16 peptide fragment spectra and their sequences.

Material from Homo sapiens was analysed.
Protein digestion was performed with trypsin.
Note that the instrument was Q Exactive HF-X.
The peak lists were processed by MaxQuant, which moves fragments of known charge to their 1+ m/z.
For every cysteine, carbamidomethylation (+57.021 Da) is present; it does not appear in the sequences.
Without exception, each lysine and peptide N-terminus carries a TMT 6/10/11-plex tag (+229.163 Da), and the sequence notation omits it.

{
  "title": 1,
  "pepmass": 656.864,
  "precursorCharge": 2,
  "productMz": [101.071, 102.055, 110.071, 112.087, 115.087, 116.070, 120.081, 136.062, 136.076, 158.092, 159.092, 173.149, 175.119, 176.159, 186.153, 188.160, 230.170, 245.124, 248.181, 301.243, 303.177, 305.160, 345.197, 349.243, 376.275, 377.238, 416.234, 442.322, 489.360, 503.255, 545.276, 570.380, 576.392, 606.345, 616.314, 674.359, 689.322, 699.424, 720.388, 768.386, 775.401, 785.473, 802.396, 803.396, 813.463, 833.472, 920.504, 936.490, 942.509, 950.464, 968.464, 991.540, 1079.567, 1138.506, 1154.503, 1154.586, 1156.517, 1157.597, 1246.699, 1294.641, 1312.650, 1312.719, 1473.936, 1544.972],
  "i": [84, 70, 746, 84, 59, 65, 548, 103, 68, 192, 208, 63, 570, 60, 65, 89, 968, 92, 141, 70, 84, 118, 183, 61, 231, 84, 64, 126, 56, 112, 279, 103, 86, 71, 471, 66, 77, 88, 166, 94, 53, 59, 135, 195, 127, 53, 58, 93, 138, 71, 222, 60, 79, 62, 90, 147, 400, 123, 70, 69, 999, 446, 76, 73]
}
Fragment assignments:
| m/z | ion |
|---|---|
| 175.119 | y1 +R |
| 936.490 | y8 |
| 377.238 | b1 +F |
| 606.345 | b3 +TQ |
| 720.388 | b4 +N |
| 833.472 | b5 +L |
| 920.504 | b6 +S |
| 991.540 | b7 +A |
| 158.092 | y1-NH3 |
| 305.160 | y2-NH3 |
| 349.243 | a1 |
| 1312.719 | precursor |
| 101.071 | imm. Q |
| 112.087 | imm. R-NH3 |
| 120.081 | imm. F |
| 230.170 | intact tag |
ID: FTQNLSAFR, 0.99
From protein: Exportin-7 (XPO7, Q9UIA9)
Protein positions: 1058-1066

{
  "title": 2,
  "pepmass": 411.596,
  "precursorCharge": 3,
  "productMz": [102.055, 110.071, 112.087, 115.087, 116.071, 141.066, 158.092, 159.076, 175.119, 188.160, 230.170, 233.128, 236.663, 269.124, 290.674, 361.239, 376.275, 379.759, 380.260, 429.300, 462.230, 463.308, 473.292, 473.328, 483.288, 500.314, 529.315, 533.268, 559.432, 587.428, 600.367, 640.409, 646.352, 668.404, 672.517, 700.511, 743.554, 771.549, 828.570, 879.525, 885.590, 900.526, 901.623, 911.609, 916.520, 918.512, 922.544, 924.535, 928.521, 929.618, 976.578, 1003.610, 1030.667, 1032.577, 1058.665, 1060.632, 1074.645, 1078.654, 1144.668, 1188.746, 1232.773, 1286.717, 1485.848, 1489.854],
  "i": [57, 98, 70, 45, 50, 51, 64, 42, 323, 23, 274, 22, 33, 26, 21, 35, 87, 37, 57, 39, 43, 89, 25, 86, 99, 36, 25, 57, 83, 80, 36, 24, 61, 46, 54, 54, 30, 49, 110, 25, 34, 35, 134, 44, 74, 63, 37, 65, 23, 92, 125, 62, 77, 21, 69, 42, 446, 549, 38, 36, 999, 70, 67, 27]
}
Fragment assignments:
| m/z | ion |
|---|---|
| 175.119 | y1 +R |
| 462.230 | y4 +GTE |
| 533.268 | y5 +A |
| 646.352 | y6 +L |
| 587.428 | b1 +K |
| 700.511 | b2 +L |
| 771.549 | b3 +A |
| 828.570 | b4 +G |
| 929.618 | b5 +T |
| 1058.665 | b6 +E |
| 158.092 | y1-NH3 |
| 911.609 | b5-H2O |
| 559.432 | a1 |
| 672.517 | a2 |
| 743.554 | a3 |
| 901.623 | a5 |
| 1030.667 | a6 |
| 1232.773 | precursor |
| 102.055 | imm. E |
| 112.087 | imm. R-NH3 |
| 230.170 | intact tag |
ID: KLAGTER, 0.98
From protein: Spectrin beta chain, non-erythrocytic 2 (SPTBN2, O15020)
Protein positions: 1000-1006

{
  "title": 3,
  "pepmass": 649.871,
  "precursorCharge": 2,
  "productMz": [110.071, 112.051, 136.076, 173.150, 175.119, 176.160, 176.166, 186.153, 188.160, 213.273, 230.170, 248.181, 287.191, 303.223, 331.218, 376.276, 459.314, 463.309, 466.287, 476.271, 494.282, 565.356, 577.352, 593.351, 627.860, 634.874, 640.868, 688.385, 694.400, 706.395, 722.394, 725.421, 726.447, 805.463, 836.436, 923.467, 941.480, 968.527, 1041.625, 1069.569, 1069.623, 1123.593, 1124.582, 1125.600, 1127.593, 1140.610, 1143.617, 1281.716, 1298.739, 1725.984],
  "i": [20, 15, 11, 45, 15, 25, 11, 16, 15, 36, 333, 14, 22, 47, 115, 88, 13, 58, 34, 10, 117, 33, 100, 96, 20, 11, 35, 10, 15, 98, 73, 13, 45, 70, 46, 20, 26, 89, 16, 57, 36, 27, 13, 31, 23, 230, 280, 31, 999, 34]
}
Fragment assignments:
| m/z | ion |
|---|---|
| 376.276 | y1 +K |
| 463.309 | y2 +S |
| 577.352 | y3 +N |
| 706.395 | y4 +E |
| 805.463 | y5 +V |
| 968.527 | y6 +Y |
| 331.218 | b1 +T |
| 494.282 | b2 +Y |
| 593.351 | b3 +V |
| 722.394 | b4 +E |
| 836.436 | b5 +N |
| 923.467 | b6 +S |
| 688.385 | y4-H2O |
| 476.271 | b2-H2O |
| 303.223 | a1 |
| 466.287 | a2 |
| 565.356 | a3 |
| 694.400 | a4 |
| 640.868 | precursor-H2O++ |
| 1298.739 | precursor |
| 136.076 | imm. Y |
| 230.170 | intact tag |
ID: TYVENSK, 0.99
From protein: Sciellin (SCEL, O95171)
Protein positions: 583-589

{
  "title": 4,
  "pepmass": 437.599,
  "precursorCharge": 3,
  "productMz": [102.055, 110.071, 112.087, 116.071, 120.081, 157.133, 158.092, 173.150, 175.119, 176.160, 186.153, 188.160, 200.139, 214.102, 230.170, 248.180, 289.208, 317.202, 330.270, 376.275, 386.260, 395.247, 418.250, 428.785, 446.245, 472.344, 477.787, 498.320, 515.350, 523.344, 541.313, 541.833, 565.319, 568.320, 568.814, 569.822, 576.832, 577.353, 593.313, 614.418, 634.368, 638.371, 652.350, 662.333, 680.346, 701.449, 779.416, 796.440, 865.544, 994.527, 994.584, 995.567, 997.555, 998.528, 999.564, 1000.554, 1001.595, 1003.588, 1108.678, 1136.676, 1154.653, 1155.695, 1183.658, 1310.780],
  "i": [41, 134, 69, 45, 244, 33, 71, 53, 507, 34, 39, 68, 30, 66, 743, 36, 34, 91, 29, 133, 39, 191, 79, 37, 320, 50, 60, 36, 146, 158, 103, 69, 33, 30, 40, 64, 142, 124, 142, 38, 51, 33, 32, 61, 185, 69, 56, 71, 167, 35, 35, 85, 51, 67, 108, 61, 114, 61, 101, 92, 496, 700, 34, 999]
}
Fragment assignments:
| m/z | ion |
|---|---|
| 175.119 | y1 +R |
| 865.544 | y5 |
| 994.584 | y6 +E |
| 317.202 | b1 +S |
| 446.245 | b2 +E |
| 593.313 | b3 +F |
| 680.346 | b4 +S |
| 779.416 | b5 +V |
| 1136.676 | b6 +K |
| 158.092 | y1-NH3 |
| 515.350 | y2-NH3 |
| 614.418 | y3-NH3 |
| 701.449 | y4-NH3 |
| 662.333 | b4-H2O |
| 289.208 | a1 |
| 418.250 | a2 |
| 565.319 | a3 |
| 652.350 | a4 |
| 1108.678 | a6 |
| 1310.780 | precursor |
| 102.055 | imm. E |
| 112.087 | imm. R-NH3 |
| 120.081 | imm. F |
| 230.170 | intact tag |
ID: SEFSVKR, 0.99
From protein: Sorting nexin-2 (SNX2, O60749)
Protein positions: 176-182

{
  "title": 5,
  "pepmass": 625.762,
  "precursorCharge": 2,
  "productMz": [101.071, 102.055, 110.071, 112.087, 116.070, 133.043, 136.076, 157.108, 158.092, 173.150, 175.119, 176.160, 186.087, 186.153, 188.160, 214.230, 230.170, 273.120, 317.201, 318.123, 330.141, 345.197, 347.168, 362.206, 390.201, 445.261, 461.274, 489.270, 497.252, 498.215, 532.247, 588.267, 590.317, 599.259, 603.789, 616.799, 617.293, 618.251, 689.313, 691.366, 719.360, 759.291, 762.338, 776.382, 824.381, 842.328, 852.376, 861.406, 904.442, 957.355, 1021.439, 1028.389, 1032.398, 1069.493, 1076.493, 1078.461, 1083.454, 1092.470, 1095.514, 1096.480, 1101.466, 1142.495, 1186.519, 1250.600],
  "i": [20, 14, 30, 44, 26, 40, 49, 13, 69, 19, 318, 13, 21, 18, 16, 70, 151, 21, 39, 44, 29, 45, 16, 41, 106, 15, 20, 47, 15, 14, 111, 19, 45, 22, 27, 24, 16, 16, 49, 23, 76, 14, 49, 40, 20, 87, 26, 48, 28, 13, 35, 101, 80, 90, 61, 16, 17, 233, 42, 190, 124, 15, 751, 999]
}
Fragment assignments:
| m/z | ion |
|---|---|
| 175.119 | y1 +R |
| 498.215 | y3 +YC |
| 599.259 | y4 +T |
| 759.291 | y5 +C |
| 345.197 | b1 +D |
| 157.108 | y1-H2O |
| 158.092 | y1-NH3 |
| 318.123 | y2-NH3 |
| 842.328 | y6-CH4SO |
| 588.267 | b3-CH4SO |
| 689.313 | b4-CH4SO |
| 852.376 | b5-CH4SO |
| 317.201 | a1 |
| 112.087 | imm. R-NH3 |
| 133.043 | imm. C(cam) |
| 136.076 | imm. Y |
| 230.170 | intact tag |
ID: DM(ox)CTYCR, 0.90
From protein: Sciellin (SCEL, O95171)
Protein positions: 619-625

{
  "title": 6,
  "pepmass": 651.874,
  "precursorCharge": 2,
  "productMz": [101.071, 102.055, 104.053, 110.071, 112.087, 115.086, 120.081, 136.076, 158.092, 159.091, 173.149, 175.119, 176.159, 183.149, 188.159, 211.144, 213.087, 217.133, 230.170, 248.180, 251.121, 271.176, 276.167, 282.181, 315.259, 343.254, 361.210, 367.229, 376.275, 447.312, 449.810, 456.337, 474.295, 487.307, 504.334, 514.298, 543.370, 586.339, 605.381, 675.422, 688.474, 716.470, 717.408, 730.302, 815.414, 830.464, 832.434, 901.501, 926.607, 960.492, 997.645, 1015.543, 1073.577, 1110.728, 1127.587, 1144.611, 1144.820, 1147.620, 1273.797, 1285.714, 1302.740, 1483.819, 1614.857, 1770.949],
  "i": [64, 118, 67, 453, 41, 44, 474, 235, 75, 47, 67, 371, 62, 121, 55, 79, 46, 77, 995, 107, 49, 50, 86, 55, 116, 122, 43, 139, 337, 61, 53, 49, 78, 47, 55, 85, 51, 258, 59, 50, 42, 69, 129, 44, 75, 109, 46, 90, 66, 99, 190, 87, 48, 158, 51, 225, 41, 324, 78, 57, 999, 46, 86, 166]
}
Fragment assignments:
| m/z | ion |
|---|---|
| 175.119 | y1 +R |
| 717.408 | y6 |
| 832.434 | y7 +D |
| 960.492 | y8 +Q |
| 343.254 | b1 +L |
| 586.339 | b3 +QD |
| 830.464 | b5 +ML |
| 901.501 | b6 +A |
| 1015.543 | b7 +N |
| 158.092 | y1-NH3 |
| 271.176 | y2-NH3 |
| 815.414 | y7-NH3 |
| 315.259 | a1 |
| 1302.740 | precursor |
| 101.071 | imm. Q |
| 104.053 | imm. M |
| 112.087 | imm. R-NH3 |
| 230.170 | intact tag |
ID: LQDMLANLR, 0.98
From protein: Striatin (STRN, O43815)
Protein positions: 354-362

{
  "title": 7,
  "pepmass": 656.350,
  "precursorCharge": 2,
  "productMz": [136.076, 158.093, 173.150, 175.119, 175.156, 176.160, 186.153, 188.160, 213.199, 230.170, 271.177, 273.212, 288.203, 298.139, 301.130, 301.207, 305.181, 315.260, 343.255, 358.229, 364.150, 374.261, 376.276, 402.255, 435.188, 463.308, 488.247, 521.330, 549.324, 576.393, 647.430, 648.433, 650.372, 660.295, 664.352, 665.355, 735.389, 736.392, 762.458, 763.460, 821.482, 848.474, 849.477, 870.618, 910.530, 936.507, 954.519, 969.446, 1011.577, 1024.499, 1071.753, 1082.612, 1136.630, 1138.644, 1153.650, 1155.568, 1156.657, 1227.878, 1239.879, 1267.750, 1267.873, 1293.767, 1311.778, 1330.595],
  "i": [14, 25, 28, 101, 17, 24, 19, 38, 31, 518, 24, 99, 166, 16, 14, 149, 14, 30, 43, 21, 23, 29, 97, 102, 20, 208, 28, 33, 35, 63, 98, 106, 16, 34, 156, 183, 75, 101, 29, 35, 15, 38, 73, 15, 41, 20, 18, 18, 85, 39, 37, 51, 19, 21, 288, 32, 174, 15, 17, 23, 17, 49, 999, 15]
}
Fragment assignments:
| m/z | ion |
|---|---|
| 175.119 | y1 +R |
| 288.203 | y2 +L |
| 969.446 | y8 |
| 343.255 | b1 +L |
| 650.372 | b4 +YGS |
| 1024.499 | b7 +VCD |
| 158.093 | y1-NH3 |
| 271.177 | y2-NH3 |
| 315.260 | a1 |
| 136.076 | imm. Y |
| 230.170 | intact tag |
ID: LYGSVCDLR, 0.90
From protein: Tandem C2 domains nuclear protein (TC2N, Q8N9U0)
Protein positions: 153-161

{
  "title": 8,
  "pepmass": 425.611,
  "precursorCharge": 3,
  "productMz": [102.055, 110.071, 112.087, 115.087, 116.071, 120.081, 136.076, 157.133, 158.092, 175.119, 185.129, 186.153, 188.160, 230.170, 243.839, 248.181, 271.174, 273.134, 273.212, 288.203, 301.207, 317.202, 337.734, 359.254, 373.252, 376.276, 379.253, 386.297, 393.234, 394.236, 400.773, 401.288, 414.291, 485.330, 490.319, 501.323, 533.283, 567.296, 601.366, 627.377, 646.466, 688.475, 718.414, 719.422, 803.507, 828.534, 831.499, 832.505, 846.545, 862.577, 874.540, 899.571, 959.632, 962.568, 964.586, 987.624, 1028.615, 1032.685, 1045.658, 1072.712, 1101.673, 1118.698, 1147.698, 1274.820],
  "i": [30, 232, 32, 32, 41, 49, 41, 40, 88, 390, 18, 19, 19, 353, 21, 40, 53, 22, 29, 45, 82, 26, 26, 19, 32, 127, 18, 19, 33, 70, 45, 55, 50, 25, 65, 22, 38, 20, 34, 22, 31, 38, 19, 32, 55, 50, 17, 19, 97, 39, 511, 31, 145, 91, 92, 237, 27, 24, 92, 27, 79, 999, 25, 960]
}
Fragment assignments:
| m/z | ion |
|---|---|
| 175.119 | y1 +R |
| 288.203 | y2 +L |
| 401.288 | y3 +L |
| 601.366 | y5 +AE |
| 317.202 | b1 +S |
| 337.734 | b2++ +K |
| 373.252 | b3++ +A |
| 874.540 | b4 +E |
| 987.624 | b5 +L |
| 158.092 | y1-NH3 |
| 271.174 | y2-NH3 |
| 646.466 | a2 |
| 846.545 | a4 |
| 959.632 | a5 |
| 1274.820 | precursor |
| 102.055 | imm. E |
| 112.087 | imm. R-NH3 |
| 230.170 | intact tag |
ID: SKAELLR, 0.99
From protein: Pleckstrin homology-like domain family B member 1 (PHLDB1, Q86UU1)
Protein positions: 833-839

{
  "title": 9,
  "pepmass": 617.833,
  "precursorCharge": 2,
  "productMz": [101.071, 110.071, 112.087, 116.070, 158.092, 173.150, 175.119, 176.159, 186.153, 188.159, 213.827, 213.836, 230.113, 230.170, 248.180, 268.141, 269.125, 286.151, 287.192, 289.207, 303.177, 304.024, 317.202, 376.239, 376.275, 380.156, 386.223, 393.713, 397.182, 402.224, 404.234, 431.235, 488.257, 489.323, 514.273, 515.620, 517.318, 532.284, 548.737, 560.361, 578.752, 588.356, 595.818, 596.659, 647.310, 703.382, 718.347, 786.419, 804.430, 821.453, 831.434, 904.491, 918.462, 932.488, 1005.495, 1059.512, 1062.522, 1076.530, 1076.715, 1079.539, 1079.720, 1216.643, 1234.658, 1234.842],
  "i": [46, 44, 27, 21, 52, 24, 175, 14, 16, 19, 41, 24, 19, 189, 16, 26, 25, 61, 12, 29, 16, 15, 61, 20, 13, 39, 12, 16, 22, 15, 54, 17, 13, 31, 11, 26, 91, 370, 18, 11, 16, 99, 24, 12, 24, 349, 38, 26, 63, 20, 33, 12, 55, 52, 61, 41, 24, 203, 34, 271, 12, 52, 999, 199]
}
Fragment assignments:
| m/z | ion |
|---|---|
| 175.119 | y1 +R |
| 303.177 | y2 +Q |
| 431.235 | y3 +Q |
| 532.284 | y4 +T |
| 647.310 | y5 +D |
| 718.347 | y6 +A |
| 831.434 | y7 +L |
| 918.462 | y8 +S |
| 317.202 | b1 +S |
| 404.234 | b2 +S |
| 517.318 | b3 +L |
| 588.356 | b4 +A |
| 703.382 | b5 +D |
| 804.430 | b6 +T |
| 932.488 | b7 +Q |
| 158.092 | y1-NH3 |
| 286.151 | y2-NH3 |
| 514.273 | y4-H2O |
| 386.223 | b2-H2O |
| 786.419 | b6-H2O |
| 289.207 | a1 |
| 376.239 | a2 |
| 489.323 | a3 |
| 560.361 | a4 |
| 904.491 | a7 |
| 1234.658 | precursor |
| 101.071 | imm. Q |
| 112.087 | imm. R-NH3 |
| 230.170 | intact tag |
ID: SSLADTQQR, 0.99
From protein: Serologically defined colon cancer antigen 8 (SDCCAG8, Q86SQ7)
Protein positions: 324-332

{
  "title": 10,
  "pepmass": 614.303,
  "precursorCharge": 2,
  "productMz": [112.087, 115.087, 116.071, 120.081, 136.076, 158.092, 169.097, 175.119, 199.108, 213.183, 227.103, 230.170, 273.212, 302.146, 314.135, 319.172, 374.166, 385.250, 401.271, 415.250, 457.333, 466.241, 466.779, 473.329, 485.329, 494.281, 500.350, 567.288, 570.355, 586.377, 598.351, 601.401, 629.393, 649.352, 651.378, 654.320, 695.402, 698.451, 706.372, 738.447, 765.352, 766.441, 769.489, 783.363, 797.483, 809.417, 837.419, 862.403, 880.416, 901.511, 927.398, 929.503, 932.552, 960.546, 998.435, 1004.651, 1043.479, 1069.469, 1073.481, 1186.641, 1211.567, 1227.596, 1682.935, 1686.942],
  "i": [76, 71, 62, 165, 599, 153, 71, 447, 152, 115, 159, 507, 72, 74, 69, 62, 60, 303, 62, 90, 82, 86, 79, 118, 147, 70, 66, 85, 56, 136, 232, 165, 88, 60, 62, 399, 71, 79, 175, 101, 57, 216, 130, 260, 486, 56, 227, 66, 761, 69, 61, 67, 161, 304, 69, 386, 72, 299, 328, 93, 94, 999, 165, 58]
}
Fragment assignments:
| m/z | ion |
|---|---|
| 175.119 | y1 +R |
| 927.398 | y8 |
| 415.250 | b2 +AN |
| 649.352 | b4 +FS |
| 706.372 | b5 +G |
| 837.419 | b6 +M |
| 158.092 | y1-NH3 |
| 374.166 | y3-NH3 |
| 273.212 | a1 |
| 809.417 | a6 |
| 1227.596 | precursor |
| 112.087 | imm. R-NH3 |
| 120.081 | imm. F |
| 230.170 | intact tag |
ID: ANFSGMSER, 0.90
From protein: Plasminogen activator inhibitor 2 (SERPINB2, P05120)
Protein positions: 338-346

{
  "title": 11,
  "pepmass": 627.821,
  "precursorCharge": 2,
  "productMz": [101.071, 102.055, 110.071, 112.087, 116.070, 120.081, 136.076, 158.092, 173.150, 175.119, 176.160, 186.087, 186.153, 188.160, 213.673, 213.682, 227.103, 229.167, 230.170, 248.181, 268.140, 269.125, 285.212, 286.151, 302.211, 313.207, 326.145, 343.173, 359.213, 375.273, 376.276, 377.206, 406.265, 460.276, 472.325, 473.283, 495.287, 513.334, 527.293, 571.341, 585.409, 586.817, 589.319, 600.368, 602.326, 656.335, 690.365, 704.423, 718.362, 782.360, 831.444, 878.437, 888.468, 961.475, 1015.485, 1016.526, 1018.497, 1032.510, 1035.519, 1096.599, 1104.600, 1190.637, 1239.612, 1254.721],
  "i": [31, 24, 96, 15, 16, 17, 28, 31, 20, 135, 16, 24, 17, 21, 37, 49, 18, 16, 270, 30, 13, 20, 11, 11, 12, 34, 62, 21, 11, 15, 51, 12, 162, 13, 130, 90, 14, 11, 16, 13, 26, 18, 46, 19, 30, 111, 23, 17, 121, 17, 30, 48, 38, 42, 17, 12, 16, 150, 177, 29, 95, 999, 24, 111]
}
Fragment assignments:
| m/z | ion |
|---|---|
| 175.119 | y1 +R |
| 473.283 | y4 +LGQ |
| 602.326 | y5 +E |
| 878.437 | y7 +FE |
| 377.206 | b1 +M(ox) |
| 782.360 | b4 +FEE |
| 158.092 | y1-NH3 |
| 286.151 | y2-NH3 |
| 343.173 | y3-NH3 |
| 460.276 | b2-CH4SO |
| 589.319 | b3-CH4SO |
| 718.362 | b4-CH4SO |
| 831.444 | b5-CH4SO |
| 888.468 | b6-CH4SO |
| 1016.526 | b7-CH4SO |
| 101.071 | imm. Q |
| 102.055 | imm. E |
| 112.087 | imm. R-NH3 |
| 120.081 | imm. F |
| 230.170 | intact tag |
ID: M(ox)FEELGQR, 0.90
From protein: Heat shock protein 105 kDa (HSPH1, Q92598)
Protein positions: 715-722

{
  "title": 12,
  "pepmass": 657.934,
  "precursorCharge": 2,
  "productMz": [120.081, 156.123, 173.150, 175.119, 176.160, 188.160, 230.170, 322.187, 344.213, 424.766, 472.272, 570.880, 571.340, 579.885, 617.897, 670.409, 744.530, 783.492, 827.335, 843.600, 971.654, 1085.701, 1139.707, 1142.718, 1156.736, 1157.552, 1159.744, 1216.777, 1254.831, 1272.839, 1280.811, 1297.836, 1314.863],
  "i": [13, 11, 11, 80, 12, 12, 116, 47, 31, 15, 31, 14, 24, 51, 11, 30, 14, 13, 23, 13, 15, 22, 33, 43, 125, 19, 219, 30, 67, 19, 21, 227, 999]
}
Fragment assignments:
| m/z | ion |
|---|---|
| 744.530 | y4 |
| 971.654 | y6 +IN |
| 344.213 | b1 +N |
| 571.340 | b3 +IN |
| 783.492 | b5 +IV |
| 1314.863 | precursor |
| 230.170 | intact tag |
ID: NINIVRK, 0.85
From protein: Aconitate hydratase, mitochondrial (ACO2, Q99798)
Protein positions: 51-57

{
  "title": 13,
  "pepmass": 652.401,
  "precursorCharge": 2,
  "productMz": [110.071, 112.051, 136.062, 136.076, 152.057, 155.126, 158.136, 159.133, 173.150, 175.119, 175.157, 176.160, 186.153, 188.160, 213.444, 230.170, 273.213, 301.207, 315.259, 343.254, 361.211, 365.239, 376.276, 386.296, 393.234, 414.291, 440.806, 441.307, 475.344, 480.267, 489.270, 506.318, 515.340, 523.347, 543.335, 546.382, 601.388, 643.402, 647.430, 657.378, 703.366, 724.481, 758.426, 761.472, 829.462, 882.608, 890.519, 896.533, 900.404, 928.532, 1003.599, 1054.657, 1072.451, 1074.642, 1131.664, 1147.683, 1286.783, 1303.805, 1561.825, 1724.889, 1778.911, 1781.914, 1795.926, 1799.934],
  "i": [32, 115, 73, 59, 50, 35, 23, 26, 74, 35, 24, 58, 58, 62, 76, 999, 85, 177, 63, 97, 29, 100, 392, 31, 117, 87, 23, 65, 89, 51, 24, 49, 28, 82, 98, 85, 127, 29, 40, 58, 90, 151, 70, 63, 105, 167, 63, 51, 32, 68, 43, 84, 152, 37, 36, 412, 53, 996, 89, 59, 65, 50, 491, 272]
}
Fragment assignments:
| m/z | ion |
|---|---|
| 376.276 | y1 +K |
| 475.344 | y2 +V |
| 546.382 | y3 +A |
| 647.430 | y4 +T |
| 761.472 | y5 +N |
| 890.519 | y6 +E |
| 1003.599 | y7 +L |
| 301.207 | b1 +A |
| 414.291 | b2 +L |
| 543.335 | b3 +E |
| 657.378 | b4 +N |
| 758.426 | b5 +T |
| 829.462 | b6 +A |
| 928.532 | b7 +V |
| 273.213 | a1 |
| 386.296 | a2 |
| 515.340 | a3 |
| 643.402 | precursor-H2O++ |
| 1303.805 | precursor |
| 230.170 | intact tag |
ID: ALENTAVK, 0.99
From protein: Tripeptidyl-peptidase 2 (TPP2, P29144)
Protein positions: 481-488

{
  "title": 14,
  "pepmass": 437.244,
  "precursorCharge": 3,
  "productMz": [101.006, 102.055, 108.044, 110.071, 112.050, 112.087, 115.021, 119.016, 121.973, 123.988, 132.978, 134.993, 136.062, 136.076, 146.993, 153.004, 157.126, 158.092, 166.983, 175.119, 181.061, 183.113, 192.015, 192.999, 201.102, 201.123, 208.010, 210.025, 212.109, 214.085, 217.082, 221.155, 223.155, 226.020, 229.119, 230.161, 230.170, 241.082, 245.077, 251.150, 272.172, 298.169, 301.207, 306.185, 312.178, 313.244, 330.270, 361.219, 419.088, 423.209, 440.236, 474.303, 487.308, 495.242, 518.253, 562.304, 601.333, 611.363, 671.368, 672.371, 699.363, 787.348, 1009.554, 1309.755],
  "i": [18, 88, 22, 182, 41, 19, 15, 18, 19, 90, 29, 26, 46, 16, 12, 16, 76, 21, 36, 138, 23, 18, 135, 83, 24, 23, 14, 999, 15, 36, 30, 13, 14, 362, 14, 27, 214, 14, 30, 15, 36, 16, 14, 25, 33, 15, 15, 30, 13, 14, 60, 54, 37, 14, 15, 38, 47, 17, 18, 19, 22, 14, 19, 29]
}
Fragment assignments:
| m/z | ion |
|---|---|
| 175.119 | y1 +R |
| 361.219 | y3 +VS |
| 474.303 | y4 +L |
| 611.363 | y5 +H |
| 306.185 | y5++ |
| 562.304 | b4 |
| 699.363 | b5 +H |
| 158.092 | y1-NH3 |
| 671.368 | a5 |
| 110.071 | imm. H |
| 112.087 | imm. R-NH3 |
| 230.170 | intact tag |
ID: GSTSHHLVSR, 0.90
From protein: Apolipoprotein B-100 (APOB, P04114)
Protein positions: 1948-1957

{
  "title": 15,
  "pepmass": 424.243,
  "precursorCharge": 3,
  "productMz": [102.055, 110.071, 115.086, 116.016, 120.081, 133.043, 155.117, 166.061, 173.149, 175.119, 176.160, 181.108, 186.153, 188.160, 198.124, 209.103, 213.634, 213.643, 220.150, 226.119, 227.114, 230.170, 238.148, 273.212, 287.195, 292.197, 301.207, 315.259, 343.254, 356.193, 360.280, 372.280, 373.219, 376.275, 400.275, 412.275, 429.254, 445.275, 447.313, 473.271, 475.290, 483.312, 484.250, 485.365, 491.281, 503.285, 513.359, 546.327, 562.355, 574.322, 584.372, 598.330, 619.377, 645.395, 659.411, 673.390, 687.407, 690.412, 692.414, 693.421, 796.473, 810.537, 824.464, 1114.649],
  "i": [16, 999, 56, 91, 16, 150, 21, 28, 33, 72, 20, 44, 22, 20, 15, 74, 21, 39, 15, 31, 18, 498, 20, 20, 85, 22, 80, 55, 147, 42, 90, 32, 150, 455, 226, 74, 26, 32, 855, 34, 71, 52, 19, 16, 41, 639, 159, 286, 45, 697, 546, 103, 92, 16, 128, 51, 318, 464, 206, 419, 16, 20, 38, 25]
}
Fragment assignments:
| m/z | ion |
|---|---|
| 175.119 | y1 +R |
| 373.219 | y3 +PT |
| 598.330 | y5 +PQ |
| 301.207 | b1 +A |
| 400.275 | b2 +V |
| 513.359 | b3 +L |
| 673.390 | b4 +C |
| 356.193 | y3-NH3 |
| 484.250 | y4-NH3 |
| 273.212 | a1 |
| 372.280 | a2 |
| 485.365 | a3 |
| 645.395 | a4 |
| 133.043 | imm. C(cam) |
| 230.170 | intact tag |
ID: AVLCPQPTR, 0.90
From protein: Ras-related C3 botulinum toxin substrate 2 (RAC2, P15153)
Protein positions: 175-183

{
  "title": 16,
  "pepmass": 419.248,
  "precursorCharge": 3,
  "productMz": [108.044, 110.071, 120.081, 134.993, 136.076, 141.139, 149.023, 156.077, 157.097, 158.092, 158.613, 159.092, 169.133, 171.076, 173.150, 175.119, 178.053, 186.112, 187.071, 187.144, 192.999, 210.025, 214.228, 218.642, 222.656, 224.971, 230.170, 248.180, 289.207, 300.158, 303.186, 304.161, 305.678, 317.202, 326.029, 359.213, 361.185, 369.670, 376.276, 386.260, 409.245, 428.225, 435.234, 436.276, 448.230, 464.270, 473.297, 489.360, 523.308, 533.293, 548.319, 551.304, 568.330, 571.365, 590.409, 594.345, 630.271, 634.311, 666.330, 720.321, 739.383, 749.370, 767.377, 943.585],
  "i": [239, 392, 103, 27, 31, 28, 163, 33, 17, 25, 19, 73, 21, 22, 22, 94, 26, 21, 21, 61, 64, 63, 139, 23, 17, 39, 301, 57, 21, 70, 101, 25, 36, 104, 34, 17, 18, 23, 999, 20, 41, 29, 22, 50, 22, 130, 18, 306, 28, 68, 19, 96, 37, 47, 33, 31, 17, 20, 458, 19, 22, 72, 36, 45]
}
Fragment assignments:
| m/z | ion |
|---|---|
| 376.276 | y1 +K |
| 489.360 | y2 +L |
| 590.409 | y3 +T |
| 317.202 | b1 +S |
| 464.270 | b2 +F |
| 551.304 | b3 +S |
| 666.330 | b4 +D |
| 767.377 | b5 +T |
| 533.293 | b3-H2O |
| 749.370 | b5-H2O |
| 289.207 | a1 |
| 436.276 | a2 |
| 523.308 | a3 |
| 739.383 | a5 |
| 120.081 | imm. F |
| 230.170 | intact tag |
ID: SFSDTLK, 0.99
From protein: Programmed cell death protein 10 (PDCD10, Q9BUL8)
Protein positions: 173-179